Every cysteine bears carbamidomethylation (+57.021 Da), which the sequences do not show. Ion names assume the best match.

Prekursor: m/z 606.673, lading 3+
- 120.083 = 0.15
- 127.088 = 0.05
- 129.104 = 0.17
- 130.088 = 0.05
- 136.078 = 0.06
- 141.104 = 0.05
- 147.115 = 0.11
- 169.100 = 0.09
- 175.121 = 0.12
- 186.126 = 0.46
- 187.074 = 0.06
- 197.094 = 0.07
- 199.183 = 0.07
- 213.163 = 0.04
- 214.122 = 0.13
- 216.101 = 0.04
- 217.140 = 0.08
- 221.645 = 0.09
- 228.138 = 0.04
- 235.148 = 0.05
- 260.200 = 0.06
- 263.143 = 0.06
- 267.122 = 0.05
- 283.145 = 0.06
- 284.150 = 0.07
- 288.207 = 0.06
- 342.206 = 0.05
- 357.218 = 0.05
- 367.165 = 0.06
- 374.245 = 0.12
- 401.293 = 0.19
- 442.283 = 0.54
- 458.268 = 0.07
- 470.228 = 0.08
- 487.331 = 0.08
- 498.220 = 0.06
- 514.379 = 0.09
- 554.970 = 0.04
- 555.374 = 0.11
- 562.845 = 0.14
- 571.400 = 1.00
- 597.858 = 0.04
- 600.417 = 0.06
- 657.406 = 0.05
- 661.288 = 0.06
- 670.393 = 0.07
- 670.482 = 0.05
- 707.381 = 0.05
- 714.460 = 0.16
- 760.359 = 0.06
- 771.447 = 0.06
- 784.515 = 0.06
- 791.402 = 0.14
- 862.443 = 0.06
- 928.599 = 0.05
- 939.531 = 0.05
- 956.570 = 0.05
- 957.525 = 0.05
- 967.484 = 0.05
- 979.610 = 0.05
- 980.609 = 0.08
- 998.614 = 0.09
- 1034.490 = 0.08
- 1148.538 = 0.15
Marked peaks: {"120.08": "imm(F)", "175.12": "y1+", "288.21": "y2+", "401.29": "y3+", "458.27": "b4+", "514.38": "y4+", "571.40": "y5+", "784.52": "y7+", "791.40": "b7+", "862.44": "b8+", "939.53": "y9-NH3+", "956.57": "y9+", "1034.49": "b10+", "1148.54": "b11+"}
What it could be:
1. KTLDFGEAGDNVGILLR (firm, 99%)
Mods: none
Intensity explained: 34%
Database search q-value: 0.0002
Organism: Carnobacterium divergens
Stretches of unproven order: K1-D4, F5-E7, G9-D10

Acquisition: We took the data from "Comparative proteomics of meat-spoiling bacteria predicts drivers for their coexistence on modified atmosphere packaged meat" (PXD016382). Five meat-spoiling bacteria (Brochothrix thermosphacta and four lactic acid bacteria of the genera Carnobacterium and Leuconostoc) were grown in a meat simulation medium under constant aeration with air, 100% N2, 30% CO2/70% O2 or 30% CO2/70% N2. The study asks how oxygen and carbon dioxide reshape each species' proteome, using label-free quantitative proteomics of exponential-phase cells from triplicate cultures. Sample conditions: material: bacterial cells; medium: meat simulation medium; time: exponential growth phase. The peptides result from digestion with trypsin. Instrument: Q Exactive HF-X; fragmentation: HCD.